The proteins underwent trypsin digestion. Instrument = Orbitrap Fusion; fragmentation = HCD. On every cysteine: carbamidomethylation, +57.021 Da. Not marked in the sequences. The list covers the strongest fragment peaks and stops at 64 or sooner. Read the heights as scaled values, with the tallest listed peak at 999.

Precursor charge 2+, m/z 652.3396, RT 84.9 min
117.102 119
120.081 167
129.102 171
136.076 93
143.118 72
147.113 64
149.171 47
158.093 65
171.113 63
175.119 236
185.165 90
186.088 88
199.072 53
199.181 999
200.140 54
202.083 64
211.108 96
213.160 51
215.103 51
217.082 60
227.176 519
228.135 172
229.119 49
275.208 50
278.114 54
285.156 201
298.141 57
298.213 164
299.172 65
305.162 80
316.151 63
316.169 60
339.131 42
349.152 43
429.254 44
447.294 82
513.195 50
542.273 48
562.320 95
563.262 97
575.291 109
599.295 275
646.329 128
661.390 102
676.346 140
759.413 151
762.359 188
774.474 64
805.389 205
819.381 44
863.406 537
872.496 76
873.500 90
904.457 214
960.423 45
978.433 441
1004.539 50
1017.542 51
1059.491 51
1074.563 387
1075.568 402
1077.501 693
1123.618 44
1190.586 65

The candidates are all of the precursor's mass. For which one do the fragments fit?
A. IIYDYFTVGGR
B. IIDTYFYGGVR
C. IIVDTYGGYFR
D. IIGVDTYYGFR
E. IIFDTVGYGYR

C fits best. b and y ions matched: 4 for A, 4 for B, 9 for C, 5 for D and 4 for E.

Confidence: confident, 99%
Interpreted peaks:
  175.12 y1
  542.27 y4
  599.30 y5
  762.36 y6
  863.41 y7
  978.43 y8
  1077.50 y9
  1190.59 y10
  227.18 b2
  158.09 y1-NH3
  305.16 y2-NH3
  960.42 y8-H2O
  1059.49 y9-H2O
  199.18 a2
  185.17 int. IV-CO
  199.07 int. DT-H2O
  213.16 int. IV
  215.10 int. VD
  217.08 int. DT
  278.11 int. YGG
  298.14 int. VDT-H2O
  316.15 int. VDT
  120.08 Imm-F
  136.08 Imm-Y
Likely also present: IIAMILAGGQGTR, 2+, precursor 650.88. Ions: b3 298.21, b4 429.25, y6 575.29, y7 646.33, y8 759.41, y9 872.50